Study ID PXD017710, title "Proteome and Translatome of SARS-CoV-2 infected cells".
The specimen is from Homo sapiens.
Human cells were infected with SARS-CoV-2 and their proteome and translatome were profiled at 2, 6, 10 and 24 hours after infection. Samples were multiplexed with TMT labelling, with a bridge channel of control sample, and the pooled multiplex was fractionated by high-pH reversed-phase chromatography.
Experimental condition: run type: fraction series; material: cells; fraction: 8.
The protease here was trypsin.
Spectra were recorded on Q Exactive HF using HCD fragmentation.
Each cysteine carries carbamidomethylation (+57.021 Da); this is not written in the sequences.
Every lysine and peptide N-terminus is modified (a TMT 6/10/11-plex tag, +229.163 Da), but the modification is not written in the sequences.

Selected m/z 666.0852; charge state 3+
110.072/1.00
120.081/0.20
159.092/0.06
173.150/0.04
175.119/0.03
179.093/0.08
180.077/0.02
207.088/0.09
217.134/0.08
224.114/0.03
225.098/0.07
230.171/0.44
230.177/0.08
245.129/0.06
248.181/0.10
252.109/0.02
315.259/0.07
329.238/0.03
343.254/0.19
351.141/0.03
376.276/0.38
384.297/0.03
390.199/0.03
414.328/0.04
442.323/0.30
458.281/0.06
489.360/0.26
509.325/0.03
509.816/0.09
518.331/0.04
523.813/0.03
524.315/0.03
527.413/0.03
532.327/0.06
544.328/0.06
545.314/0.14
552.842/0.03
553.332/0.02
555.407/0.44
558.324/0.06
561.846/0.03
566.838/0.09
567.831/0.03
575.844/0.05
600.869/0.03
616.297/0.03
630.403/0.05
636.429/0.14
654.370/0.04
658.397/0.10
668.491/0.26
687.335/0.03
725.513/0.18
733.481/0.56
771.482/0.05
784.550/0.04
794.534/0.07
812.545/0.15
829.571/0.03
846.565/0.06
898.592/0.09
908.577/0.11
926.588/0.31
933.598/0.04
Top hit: LVLIGSNHSLPFLK (99%)
Precursor mass error: +2.6 ppm
Explained intensity: 80%
Protein match: Protein transport protein Sec16A (SEC16A, O15027)
Position in protein: 1760-1773
Protein's organism: Homo sapiens
Observed mass: 1995.234 Da
Residues the ladder does not order: none
Fragment assignments: {"y1": 376.276, "y2": 489.360, "y3": 636.429, "y4": 733.481, "y5": 846.565, "y6": 933.598, "b1": 343.254, "b2": 442.323, "b3": 555.407, "b4": 668.491, "b5": 725.513, "b6": 812.545, "b7": 926.588, "b8²⁺": 532.327, "b9²⁺": 575.844, "b6-H2O": 794.534, "b7-H2O": 908.577, "b8-NH3²⁺": 523.813, "b9-H2O²⁺": 566.838, "a1": 315.259, "a2": 414.328, "a3": 527.413, "a6": 784.550, "a7": 898.592, "internal HS-H2O": 207.088, "internal PF-CO": 217.134, "internal NH-CO": 224.114, "internal HS": 225.098, "internal PF": 245.129, "internal NH": 252.109, "imm. H": 110.072, "imm. F": 120.081, "whole tag": 230.171, "b8-NH3²⁺ M+1": 524.315}